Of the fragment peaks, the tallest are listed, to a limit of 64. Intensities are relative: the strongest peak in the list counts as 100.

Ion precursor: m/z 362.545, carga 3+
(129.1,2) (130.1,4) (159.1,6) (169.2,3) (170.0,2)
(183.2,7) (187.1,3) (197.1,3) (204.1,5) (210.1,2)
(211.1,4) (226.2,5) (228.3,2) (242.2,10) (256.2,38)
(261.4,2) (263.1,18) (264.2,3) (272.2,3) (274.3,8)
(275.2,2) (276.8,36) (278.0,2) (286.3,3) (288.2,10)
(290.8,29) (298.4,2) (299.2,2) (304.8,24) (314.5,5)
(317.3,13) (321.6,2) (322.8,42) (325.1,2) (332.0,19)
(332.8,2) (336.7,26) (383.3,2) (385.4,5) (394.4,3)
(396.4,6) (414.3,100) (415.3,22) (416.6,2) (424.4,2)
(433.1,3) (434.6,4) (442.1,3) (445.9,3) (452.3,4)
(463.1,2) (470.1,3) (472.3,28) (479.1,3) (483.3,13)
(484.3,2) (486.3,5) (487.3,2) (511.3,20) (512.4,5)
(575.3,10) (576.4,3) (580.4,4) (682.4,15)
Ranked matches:
1) QERARLQGK, 95%
PTMs: none
Molecular formula: C44H80N18O14
Matched intensity: 33%
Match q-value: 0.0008
Precursor neutral mass: 1084.613 Da
Peak assignments: b3 at 414.3 | y7^3+ at 276.8 | y6^2+ at 336.7 | b3 isotope at 415.3 | y3 at 332.0 | y2 at 204.1

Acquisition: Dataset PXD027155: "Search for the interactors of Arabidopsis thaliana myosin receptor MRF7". Sample from Arabidopsis thaliana. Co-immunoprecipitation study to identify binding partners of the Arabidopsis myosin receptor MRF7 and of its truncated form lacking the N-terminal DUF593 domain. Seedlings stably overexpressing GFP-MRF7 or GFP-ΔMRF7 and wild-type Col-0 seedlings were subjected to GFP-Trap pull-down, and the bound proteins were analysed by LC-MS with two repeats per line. The proteins underwent trypsin digestion. The peptide ions were fragmented by CID; the mass spectrometer was LTQ Orbitrap Velos. Fragments were measured at unit resolution, so match them within 0.5 m/z.